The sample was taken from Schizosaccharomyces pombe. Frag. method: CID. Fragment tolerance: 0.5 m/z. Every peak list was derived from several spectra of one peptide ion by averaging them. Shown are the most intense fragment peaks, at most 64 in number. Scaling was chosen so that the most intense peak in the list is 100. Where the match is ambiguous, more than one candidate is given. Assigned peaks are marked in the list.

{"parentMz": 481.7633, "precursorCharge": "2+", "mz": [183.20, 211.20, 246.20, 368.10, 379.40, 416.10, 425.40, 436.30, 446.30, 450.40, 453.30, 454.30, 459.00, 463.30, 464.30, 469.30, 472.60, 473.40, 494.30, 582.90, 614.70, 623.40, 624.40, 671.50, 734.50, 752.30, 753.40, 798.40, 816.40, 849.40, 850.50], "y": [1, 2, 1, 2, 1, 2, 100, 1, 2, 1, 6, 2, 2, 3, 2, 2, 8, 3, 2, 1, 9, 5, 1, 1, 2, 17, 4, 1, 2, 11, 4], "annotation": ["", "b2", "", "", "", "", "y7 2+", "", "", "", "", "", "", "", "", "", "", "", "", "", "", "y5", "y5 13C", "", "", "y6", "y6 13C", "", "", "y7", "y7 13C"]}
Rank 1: LPEETFVK
Estimated probability: 99%
Chemical formula: C45H71N9O14
Monoisotopic mass: 961.5120 Da
Explained intensity: 72%
Organism: Schizosaccharomyces pombe
Residues the ladder does not order: E4-K8